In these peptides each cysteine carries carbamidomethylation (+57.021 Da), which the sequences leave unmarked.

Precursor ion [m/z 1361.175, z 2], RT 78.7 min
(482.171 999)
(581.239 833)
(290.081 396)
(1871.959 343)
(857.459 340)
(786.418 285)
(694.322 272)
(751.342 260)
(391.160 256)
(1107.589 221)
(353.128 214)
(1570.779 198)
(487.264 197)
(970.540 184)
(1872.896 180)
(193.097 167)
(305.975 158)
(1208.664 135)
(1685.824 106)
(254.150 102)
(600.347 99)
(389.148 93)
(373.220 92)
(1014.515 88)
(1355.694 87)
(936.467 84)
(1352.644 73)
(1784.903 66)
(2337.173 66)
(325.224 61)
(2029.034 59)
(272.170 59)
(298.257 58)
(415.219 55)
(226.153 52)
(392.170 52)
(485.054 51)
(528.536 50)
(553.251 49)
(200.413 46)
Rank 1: none found
Observed mass: 2720.335 Da

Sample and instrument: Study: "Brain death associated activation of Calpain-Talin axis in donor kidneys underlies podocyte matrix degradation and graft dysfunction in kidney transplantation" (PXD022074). Source species: Homo sapiens. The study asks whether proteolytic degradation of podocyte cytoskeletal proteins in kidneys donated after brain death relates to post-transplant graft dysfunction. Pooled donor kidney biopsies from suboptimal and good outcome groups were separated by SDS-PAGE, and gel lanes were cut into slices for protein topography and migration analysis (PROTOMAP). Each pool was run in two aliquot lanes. Recorded for this sample: run type: fraction series; material: kidney cortex biopsy, pooled; fraction: gel slice 20. Protease: trypsin. The instrument used was Q Exactive HF.